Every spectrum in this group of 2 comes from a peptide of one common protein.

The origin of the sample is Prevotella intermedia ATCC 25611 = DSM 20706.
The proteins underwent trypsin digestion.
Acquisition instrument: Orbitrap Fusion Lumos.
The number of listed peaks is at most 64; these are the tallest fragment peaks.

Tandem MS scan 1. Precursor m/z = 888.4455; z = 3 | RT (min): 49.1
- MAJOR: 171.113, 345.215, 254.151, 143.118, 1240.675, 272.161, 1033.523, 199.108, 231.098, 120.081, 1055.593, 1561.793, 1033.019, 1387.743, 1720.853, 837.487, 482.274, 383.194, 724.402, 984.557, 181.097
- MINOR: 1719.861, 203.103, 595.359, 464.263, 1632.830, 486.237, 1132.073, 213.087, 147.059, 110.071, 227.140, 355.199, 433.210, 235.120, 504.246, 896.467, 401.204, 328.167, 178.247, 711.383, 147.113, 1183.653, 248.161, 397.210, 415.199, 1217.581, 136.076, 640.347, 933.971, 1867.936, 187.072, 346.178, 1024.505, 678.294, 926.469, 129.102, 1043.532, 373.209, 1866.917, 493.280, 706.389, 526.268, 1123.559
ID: GITEPTPTFSAC(+71.04)FGQAFLELHPTK (0.90)
Fragment ions: 171.113 (b2) | 345.215 (y3) | 254.151 (b3-H2O) | 143.118 (a2) | 1240.675 (y11) | 272.161 (b3) | 1033.523 (y18++ iso1) | 199.108 (int. PT) | 231.098 (int. TE) | 120.081 (immonium F) | 1055.593 (y9) | 1561.793 (y13) | 1033.019 (y18++) | 1387.743 (y12) | 1720.853 (y15 iso1) | 837.487 (y7) | 482.274 (y4) | 383.194 (b4-H2O) | 724.402 (y6) | 984.557 (y8) | 181.097 (int. PT-H2O) | 1719.861 (y15) | 203.103 (int. TE-CO) | 595.359 (y5) | 464.263 (y4-H2O) | 1632.830 (y14) | 1132.073 (y20++) | 213.087 (int. TE-H2O) | 110.071 (immonium H) | 433.210 (int. PTFS) | 235.120 (int. HP) | 504.246 (int. PTFSA) | 401.204 (b4) | 328.167 (int. PTF-H2O) | 147.113 (y1) | 1183.653 (y10) | 248.161 (y2) | 397.210 (int. PTPT) | 933.971 (y16++) | 1867.936 (y16 iso1) | 346.178 (int. PTF) | 1024.505 (y18-NH3++) | 678.294 (int. PTFSAC(+71.04)) | 926.469 (b9-H2O) | 129.102 (y1-H2O) | 373.209 (a4) | 1866.917 (y16) | 493.280 (int. LELH) | 706.389 (y6-H2O) | 1123.559 (y20-NH3++)

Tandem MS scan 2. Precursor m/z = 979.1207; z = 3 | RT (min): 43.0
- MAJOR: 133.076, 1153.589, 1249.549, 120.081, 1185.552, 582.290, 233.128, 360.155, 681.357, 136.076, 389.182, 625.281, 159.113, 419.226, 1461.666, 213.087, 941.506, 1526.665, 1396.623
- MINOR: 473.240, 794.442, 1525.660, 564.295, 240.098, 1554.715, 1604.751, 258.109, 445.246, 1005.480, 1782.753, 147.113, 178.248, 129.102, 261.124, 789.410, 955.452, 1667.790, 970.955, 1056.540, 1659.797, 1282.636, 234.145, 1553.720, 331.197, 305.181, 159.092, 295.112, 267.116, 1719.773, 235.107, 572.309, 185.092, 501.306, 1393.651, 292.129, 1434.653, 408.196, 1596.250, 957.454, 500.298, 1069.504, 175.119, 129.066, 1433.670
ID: M(+15.99)FIRPQSEEDFEQEPDFIVYNASK (0.99)
Fragment ions: 1153.589 (y10) | 1249.549 (b10) | 120.081 (immonium F) | 1185.552 (b10-CH4SO) | 582.290 (y5) | 360.155 (int. PDF) | 681.357 (y6) | 136.076 (immonium Y) | 625.281 (b10++) | 419.226 (y4) | 1461.666 (b12-CH4SO) | 213.087 (int. PD) | 941.506 (y8) | 1526.665 (b12 iso1) | 1396.623 (b11) | 473.240 (int. PDFI) | 794.442 (y7) | 1525.660 (b12) | 564.295 (b4) | 240.098 (int. EQ-H2O) | 258.109 (int. EQ) | 1005.480 (b8) | 1782.753 (b14) | 147.113 (y1) | 129.102 (y1-H2O) | 789.410 (b6) | 1056.540 (y9) | 1282.636 (y11) | 234.145 (y2) | 305.181 (y3) | 295.112 (b2) | 267.116 (a2) | 572.309 (int. PDFIV) | 185.092 (int. PD-CO) | 1393.651 (y12-NH3) | 408.196 (b3) | 500.298 (b4-CH4SO)

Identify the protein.
Phosphoenolpyruvate carboxykinase (ATP) (pckA, A0A2D3L7E1).

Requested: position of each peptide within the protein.
MFIRPQSEEDFEQEPDFIVYNASK (147-170), GITEPTPTFSACFGQAFLELHPTK (394-417).

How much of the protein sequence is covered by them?
The peptides cover 48 of the 537 residues, i.e. 9%.